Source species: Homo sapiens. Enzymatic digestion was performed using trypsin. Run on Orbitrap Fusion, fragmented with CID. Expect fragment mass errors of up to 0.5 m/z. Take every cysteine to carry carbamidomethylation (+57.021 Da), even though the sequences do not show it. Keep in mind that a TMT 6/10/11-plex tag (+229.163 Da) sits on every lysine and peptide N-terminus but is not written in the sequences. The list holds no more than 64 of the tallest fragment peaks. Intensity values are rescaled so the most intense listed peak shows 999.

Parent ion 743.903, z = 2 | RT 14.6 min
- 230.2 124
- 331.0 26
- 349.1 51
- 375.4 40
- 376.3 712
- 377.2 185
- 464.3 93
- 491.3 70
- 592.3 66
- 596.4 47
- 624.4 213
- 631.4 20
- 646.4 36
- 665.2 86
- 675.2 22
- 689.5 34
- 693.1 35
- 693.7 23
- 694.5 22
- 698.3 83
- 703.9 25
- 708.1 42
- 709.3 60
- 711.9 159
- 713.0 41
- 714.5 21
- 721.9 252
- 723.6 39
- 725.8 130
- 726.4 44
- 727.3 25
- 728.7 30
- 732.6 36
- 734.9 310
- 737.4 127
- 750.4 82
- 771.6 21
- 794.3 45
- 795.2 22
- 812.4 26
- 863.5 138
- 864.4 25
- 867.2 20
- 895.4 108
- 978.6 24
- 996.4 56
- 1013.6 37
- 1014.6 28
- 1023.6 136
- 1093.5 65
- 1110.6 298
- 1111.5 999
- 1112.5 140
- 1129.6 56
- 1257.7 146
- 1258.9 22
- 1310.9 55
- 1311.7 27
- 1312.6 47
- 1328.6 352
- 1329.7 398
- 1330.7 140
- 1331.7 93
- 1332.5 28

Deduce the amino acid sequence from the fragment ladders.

The precursor sits at m/z 743.903 with charge 2+, so the neutral mass is 1485.791 Da.

From the C-terminus, the y series, with water plus one proton (19.018) as its origin:
y1 376.3: +357.3 = K(+229.16)
y2 491.3: +115.0 = D
y3 592.3: +101.0 = T
y5 750.4: +158.1 = tentatively A + S, or G + T, order unknown
y6 863.5: +113.1 = L/I
y7 1023.6: +160.1 = C(+57.02)
y8 1110.6: +87.0 = S
Intact peptide (MH+) less the final y ion: 376.2 = F with the terminal +229.16

We read the b series from the N-terminus, starting from a proton (1.007):
b1 377.2: +376.2 = F with the terminal +229.16
b2 464.3: +87.1 = S
b3 624.4: +160.1 = C(+57.02)
b4 737.4: +113.0 = L/I
b5 794.3: +56.9 = G
b6 895.4: +101.1 = T
b7 996.4: +101.0 = T
b8 1111.5: +115.1 = D
From the end of the b ladder to the whole peptide (MH+, less water): 357.3 = K(+229.16)

The spectrum matches FSCLGTTDK, whose calculated mass is 1485.790 Da. The ladders do not distinguish L from I.

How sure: secure
Ion assignments: 376.3 (y1 +K) | 491.3 (y2 +D) | 592.3 (y3 +T) | 750.4 (y5 +GT) | 863.5 (y6 +L) | 1023.6 (y7 +C) | 1110.6 (y8 +S) | 377.2 (b1 +F) | 464.3 (b2 +S) | 624.4 (b3 +C) | 737.4 (b4 +L) | 794.3 (b5 +G) | 895.4 (b6 +T) | 996.4 (b7 +T) | 1111.5 (b8 +D) | 978.6 (b7-H2O) | 596.4 (a3) | 734.9 (precursor-H2O++) | 795.2 (b5 isotope) | 864.4 (y6 isotope) | 1112.5 (b8 isotope)